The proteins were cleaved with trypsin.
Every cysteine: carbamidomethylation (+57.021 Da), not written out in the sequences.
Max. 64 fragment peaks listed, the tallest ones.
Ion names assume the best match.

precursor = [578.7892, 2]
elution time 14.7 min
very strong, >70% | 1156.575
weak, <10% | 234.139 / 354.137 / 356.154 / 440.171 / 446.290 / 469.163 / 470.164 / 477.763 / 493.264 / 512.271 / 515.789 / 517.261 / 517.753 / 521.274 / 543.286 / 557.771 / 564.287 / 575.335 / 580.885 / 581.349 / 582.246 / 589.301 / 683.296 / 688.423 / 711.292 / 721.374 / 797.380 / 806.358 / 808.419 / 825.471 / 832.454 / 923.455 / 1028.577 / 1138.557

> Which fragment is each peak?
234.139: y2, 446.290: y4, 575.335: y5, 688.423: y6, 825.471: y7, 477.763: y8^2+, 521.274: y9^2+, 469.163: b4, 582.246: b5, 711.292: b6, 356.154: b6^2+, 923.455: b8, 512.271: y9-18^2+, 806.358: b7-18, 683.296: a6, 1156.575: prec, 354.137: int. SEH

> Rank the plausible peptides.
DSEHIELVSK (near certain)

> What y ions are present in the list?
y2, y4, y5, y6, y7, y8 and y9.

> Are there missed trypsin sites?
The peptide contains none.

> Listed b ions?
b4, b5, b6 and b8.